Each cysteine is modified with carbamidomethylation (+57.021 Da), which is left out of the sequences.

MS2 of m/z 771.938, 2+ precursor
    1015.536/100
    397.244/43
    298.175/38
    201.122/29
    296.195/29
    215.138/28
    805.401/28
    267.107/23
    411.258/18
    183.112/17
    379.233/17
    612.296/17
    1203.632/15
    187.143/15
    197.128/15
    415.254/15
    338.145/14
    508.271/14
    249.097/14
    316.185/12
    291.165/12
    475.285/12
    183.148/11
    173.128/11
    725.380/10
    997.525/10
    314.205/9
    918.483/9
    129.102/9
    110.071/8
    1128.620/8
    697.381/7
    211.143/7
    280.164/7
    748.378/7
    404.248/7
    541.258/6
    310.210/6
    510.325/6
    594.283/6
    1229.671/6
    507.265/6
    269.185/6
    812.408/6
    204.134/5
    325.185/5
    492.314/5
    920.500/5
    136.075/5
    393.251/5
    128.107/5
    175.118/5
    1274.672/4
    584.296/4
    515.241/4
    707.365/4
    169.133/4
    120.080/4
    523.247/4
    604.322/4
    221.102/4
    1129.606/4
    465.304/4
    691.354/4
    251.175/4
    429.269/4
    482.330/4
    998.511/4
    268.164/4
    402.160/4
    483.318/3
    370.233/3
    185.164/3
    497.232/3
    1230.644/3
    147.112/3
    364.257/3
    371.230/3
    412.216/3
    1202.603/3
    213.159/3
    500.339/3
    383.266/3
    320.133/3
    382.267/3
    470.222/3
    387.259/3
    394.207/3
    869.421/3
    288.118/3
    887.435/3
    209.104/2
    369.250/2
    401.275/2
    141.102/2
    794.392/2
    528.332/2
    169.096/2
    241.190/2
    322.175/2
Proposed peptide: VTLTLPLGGSEALSGK (prob. 0.99)
Calculated monoisotopic mass: 1541.8665 Da; Explained intensity: 63%; Cleavages seen: 14 of 15; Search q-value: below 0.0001; Taxon: Nitrospira moscoviensis; Residues the ladder does not order: V1-T2
Matched peaks: 129.102 (y1-H2O) | 147.112 (y1) | 173.128 (a2) | 183.112 (b2-H2O) | 183.148 (internal LP-CO) | 187.143 (internal TL-CO) | 197.128 (internal TL-H2O) | 201.122 (b2) | 204.134 (y2) | 211.143 (internal LP) | 215.138 (internal TL) | 268.164 (internal PLG) | 288.118 (internal SEA) | 291.165 (y3) | 296.195 (b3-H2O) | 298.175 (internal TLT-H2O) | 314.205 (b3) | 316.185 (internal TLT) | 325.185 (internal PLGG) | 387.259 (a4) | 397.244 (b4-H2O) | 404.248 (y4) | 412.216 (internal PLGGS) | 415.254 (b4) | 429.269 (internal TLTL) | 475.285 (y5) | 500.339 (a5) | 508.271 (y11^2) | 510.325 (b5-H2O) | 528.332 (b5) | 541.258 (internal PLGGSE) | 604.322 (y6) | 691.354 (y7) | 748.378 (y8) | 805.401 (y9) | 918.483 (y10) | 997.525 (y11-H2O) | 998.511 (y11-NH3) | 1015.536 (y11) | 1128.620 (y12) | 1229.671 (y13)

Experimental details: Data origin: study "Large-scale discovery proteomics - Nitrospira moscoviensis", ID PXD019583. The sample originates from Nitrospira moscoviensis. Sample conditions: run type: fraction series; strain: M-1; genome: NZ_CP011801.1; material: cells; medium: NOB mineral salts medium with nitrite; setting: membrane bioreactor, steady state; extract: soluble protein fraction, high pH reversed-phase fractionated; fraction: high pH fraction 6. The proteins were cleaved with trypsin. Source instrument: Q Exactive.